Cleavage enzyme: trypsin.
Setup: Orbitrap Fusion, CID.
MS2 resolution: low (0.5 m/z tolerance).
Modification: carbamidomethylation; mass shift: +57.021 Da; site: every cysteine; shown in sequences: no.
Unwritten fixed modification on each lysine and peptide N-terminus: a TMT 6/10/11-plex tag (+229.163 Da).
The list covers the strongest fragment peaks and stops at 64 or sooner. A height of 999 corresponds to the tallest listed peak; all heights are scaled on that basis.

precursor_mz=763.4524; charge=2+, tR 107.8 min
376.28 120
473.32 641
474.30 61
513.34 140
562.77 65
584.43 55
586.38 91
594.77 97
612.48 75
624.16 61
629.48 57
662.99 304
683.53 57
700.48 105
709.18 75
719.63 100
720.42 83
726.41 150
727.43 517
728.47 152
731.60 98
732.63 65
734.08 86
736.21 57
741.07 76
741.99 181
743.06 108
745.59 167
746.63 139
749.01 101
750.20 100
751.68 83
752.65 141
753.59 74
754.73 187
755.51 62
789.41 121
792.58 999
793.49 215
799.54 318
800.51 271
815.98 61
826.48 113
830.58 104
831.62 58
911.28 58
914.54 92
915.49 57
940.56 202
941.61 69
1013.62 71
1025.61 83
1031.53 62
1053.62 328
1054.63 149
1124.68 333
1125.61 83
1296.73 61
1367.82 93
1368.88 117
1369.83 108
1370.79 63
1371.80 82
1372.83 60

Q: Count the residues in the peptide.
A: 10 residues in total.

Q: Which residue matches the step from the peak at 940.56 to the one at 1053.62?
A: The spacing of 113.06 matches leucine or isoleucine (L/I), whose residue mass is 113.08.

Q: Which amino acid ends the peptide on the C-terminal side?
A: Lysine, written K.

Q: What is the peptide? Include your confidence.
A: GPEVDVNLPK (very strong, 99%)

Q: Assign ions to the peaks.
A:
m/z 376.28: y1
m/z 473.32: y2
m/z 586.38: y3
m/z 700.48: y4
m/z 799.54: y5
m/z 914.54: y6
m/z 1013.62: y7
m/z 513.34: b3
m/z 612.48: b4
m/z 727.43: b5
m/z 826.48: b6
m/z 940.56: b7
m/z 1053.62: b8
m/z 683.53: y4-NH3
m/z 584.43: a4
m/z 1025.61: a8
m/z 754.73: p-H2O++
m/z 474.30: y2 M+1
m/z 728.47: b5 M+1
m/z 915.49: y6 M+1
m/z 941.61: b7 M+1
m/z 1054.63: b8 M+1